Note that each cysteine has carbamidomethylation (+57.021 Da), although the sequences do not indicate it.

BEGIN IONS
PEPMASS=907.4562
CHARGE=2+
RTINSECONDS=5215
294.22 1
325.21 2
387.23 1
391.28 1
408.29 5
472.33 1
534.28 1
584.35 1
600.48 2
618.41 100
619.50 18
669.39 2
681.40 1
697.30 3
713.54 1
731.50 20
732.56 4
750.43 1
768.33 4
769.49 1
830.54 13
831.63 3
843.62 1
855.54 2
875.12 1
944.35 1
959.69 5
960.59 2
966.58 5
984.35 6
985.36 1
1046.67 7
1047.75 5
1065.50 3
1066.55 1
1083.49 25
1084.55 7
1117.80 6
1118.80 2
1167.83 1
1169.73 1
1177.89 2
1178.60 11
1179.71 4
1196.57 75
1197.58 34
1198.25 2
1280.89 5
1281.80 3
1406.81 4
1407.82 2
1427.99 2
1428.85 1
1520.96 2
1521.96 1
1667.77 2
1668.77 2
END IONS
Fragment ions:
y2+	294.22
y3+	408.29
y5+	618.41
y6+	731.50
y7+	830.54
y8+	959.69
y9+	1046.67
y10+	1117.80
y11+	1280.89
b4+	387.23
b5+	534.28
b6+	697.30
b7+	768.33
b8+	855.54
b9+	984.35
b10+	1083.49
b11+	1196.57
b13+	1406.81
b14+	1520.96
b9-H2O+	966.58
b10-H2O+	1065.50
b11-H2O+	1178.60
y5+ 13C	619.50
y6+ 13C	732.56
b7+ 13C	769.49
y7+ 13C	831.63
y8+ 13C	960.59
b9+ 13C	985.36
y9+ 13C	1047.75
b10-H2O+ 13C	1066.55
b10+ 13C	1084.55
y10+ 13C	1118.80
b11-H2O+ 13C	1179.71
b11+ 13C	1197.58
y11+ 13C	1281.80
b13+ 13C	1407.82
b14+ 13C	1521.96
Best match: DAEAFYASEVLPINFK 99%
Modified residues: none
Chemical formula: C85H124N18O26
Calculated monoisotopic mass: 1812.8934 Da
Intensity explained: 93%
Backbone bonds with an ion: 10 of 15
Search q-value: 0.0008
Protein: Uncharacterized protein (A0AC11BDH1)
Residues: 212-227
Organism: Ovis aries
Observed mass: 1812.898 Da
Order taken from the database: D1-A4, P12-I13, F15-K16

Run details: The specimen is from Ovis aries. Recorded for this sample: strain: Ile-de-France; material: granulosa cells from preovulatory follicles; fraction: gel band 2. Proteins were digested with trypsin. Source instrument: LTQ Orbitrap Velos. Fragments were measured at unit resolution, so match them within 0.5 m/z.